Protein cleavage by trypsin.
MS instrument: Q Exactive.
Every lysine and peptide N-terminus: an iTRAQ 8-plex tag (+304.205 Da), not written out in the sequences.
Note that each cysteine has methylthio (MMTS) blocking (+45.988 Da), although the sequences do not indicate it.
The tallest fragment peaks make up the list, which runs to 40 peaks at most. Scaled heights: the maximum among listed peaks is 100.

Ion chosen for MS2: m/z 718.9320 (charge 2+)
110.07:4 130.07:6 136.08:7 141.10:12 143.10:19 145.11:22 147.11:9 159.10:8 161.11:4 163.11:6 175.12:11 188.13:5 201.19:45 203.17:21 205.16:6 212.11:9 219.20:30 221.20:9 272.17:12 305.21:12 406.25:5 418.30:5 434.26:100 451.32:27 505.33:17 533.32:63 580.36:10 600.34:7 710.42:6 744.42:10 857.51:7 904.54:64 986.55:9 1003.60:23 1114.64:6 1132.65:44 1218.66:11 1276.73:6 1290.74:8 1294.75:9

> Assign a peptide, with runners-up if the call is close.
EVPNIEK
Confidence in the match: 95%

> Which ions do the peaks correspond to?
{"cleaved tag": 305.21, "b1": 434.26, "y1": 451.32, "a2": 505.33, "b2": 533.32, "y2": 580.36, "precursor-NH3²⁺": 710.42, "b4": 744.42, "b5": 857.51, "y5": 904.54, "b6": 986.55, "y6": 1003.60}